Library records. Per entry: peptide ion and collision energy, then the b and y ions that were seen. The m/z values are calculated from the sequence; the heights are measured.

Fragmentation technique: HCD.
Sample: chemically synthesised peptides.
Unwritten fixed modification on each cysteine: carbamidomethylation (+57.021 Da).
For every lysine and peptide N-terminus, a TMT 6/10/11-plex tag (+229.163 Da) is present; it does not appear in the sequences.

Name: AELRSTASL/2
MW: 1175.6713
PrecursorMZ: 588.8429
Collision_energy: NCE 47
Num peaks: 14
132.102 28 y1
219.134 37 y2
290.171 2 y3
301.207 37 b1
350.221 24 b4 2+
393.737 4 b5 2+
430.250 100 b2
444.261 6 b6 2+
479.780 3 b7 2+
523.296 7 b8 2+
543.334 33 b3
634.352 15 y6
747.436 15 y7
876.479 3 y8

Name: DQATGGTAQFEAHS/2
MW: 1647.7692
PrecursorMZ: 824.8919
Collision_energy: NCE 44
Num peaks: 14
243.109 78 y2
314.146 10 y3
345.197 100 b1
473.256 73 b2
544.293 66 b3
590.257 3 y5
645.341 46 b4
702.362 27 b5
759.383 42 b6
860.431 41 b7
931.468 29 b8
1059.527 24 b9
1206.595 4 b10
1335.638 2 b11

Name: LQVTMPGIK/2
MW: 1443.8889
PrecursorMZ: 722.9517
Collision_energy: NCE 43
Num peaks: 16
322.221 1 y4 2+
343.254 64 b1
376.276 53 y1
471.313 85 b2
489.360 8 y2
546.381 11 y3
570.381 34 b3
643.434 100 y4
671.429 43 b4
774.474 18 y5
802.469 15 b5
875.522 7 y6
956.544 3 b7
974.591 3 y7
1069.628 1 b8
1102.649 2 y8

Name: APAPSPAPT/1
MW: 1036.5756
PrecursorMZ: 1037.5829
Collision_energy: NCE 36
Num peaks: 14
217.118 89 y2
288.155 7 y3
301.207 99 b1
385.208 37 y4
398.260 38 b2
469.297 100 b3
472.240 11 y5
566.350 5 b4
569.293 32 y6
640.330 7 y7
653.382 41 b5
737.383 14 y8
750.435 2 b6
821.472 17 b7

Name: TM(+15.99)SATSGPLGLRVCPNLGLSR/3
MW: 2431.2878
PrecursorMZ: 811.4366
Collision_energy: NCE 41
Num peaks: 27
175.119 100 y1
262.151 18 y2
331.218 58 b1
375.235 8 y3
432.257 26 y4
545.341 20 y5
565.285 7 b3
586.322 8 y10 2+
636.322 11 b4
659.383 8 y6
671.375 5 y12 2+
709.387 4 b12 2+
737.370 6 b5
756.436 67 y7
776.443 15 y14 2+
804.954 26 y15 2+
838.937 8 b14 2+
848.470 28 y16 2+
881.424 22 b7
898.994 12 y17 2+
916.467 40 y8
934.512 32 y18 2+
944.485 9 b16 2+
978.028 25 y19 2+
1015.535 43 y9
1086.079 6 b19 2+
1091.560 7 b9

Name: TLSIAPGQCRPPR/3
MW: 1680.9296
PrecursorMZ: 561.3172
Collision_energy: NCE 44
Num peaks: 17
175.119 36 y1
272.172 8 y2
331.218 44 b1
343.182 1 y5 2+
369.224 34 y3
444.302 46 b2
484.248 7 y8 2+
519.767 2 y9 2+
525.326 1 y4
531.334 100 b3
619.825 2 y11 2+
644.418 18 b4
685.356 1 y5
715.455 9 b5
870.436 3 y7
967.489 5 y8
1038.526 2 y9

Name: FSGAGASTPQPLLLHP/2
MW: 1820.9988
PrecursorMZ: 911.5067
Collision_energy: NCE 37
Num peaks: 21
116.071 5 y1
253.130 40 y2
366.214 5 y3
377.239 12 b1
464.271 9 b2
479.298 3 y4
521.292 5 b3
592.329 15 b4
649.351 17 b5
689.434 4 y6
720.388 34 b6
807.420 33 b7
853.975 2 b15 2+
908.468 100 b8
914.546 2 y8
1005.520 1 b9
1133.579 65 b10
1230.632 2 b11
1343.716 11 b12
1456.800 10 b13
1569.884 7 b14

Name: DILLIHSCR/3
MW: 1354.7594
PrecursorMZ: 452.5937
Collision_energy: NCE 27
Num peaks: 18
175.119 4 y1
280.124 80 y4 2+
335.150 4 y2
336.666 23 y5 2+
345.197 5 b1
393.208 6 y6 2+
422.182 59 y3
449.750 1 y7 2+
458.281 30 b2
467.800 12 b6 2+
506.292 1 y8 2+
511.316 2 b7 2+
559.241 100 y4
571.365 75 b3
672.325 28 y5
684.449 86 b4
785.409 7 y6
797.533 32 b5

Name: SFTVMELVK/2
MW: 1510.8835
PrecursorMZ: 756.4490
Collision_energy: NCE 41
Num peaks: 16
317.202 63 b1
376.276 99 y1
464.271 52 b2
475.344 44 y2
565.318 94 b3
588.428 34 y3
664.387 76 b4
717.471 23 y4
795.427 56 b5
848.511 35 y5
924.470 100 b6
947.580 15 y6
1037.554 36 b7
1048.627 11 y7
1136.622 10 b8
1195.696 6 y8

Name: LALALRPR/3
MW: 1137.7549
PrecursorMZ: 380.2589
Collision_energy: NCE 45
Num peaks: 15
175.119 52 y1
271.182 1 y4 2+
272.172 45 y2
306.701 2 y5 2+
343.254 100 b1
363.243 1 y6 2+
398.761 4 y7 2+
414.291 98 b2
428.273 1 y3
527.375 27 b3
541.357 2 y4
598.413 7 b4
612.394 5 y5
725.478 3 y6
796.515 3 y7

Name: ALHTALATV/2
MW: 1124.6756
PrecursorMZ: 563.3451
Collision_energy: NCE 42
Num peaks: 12
110.071 17 immonium H
118.086 3 y1
219.134 14 y2
301.207 14 b1
326.703 100 b4 2+
362.221 58 b5 2+
414.291 49 b2
418.763 12 b6 2+
551.350 28 b3
652.398 10 b4
723.435 13 b5
836.519 3 b6

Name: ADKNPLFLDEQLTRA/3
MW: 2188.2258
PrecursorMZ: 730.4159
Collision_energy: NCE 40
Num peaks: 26
246.156 6 y2
301.207 12 b1
347.204 7 y3
387.250 16 b3 2+
416.234 52 b2
444.271 100 b4 2+
460.288 7 y4
492.798 48 b5 2+
549.340 59 b6 2+
588.346 21 y5
622.874 33 b7 2+
679.416 8 b8 2+
717.389 52 y6
736.929 32 b9 2+
801.451 12 b10 2+
832.416 14 y7
865.480 4 b11 2+
887.535 15 b4
945.020 2 y14 2+
945.500 16 y8
972.546 2 b13 2+
1092.568 20 y9
1205.652 4 y10
1244.740 1 b7
1302.705 14 y11
1416.748 3 y12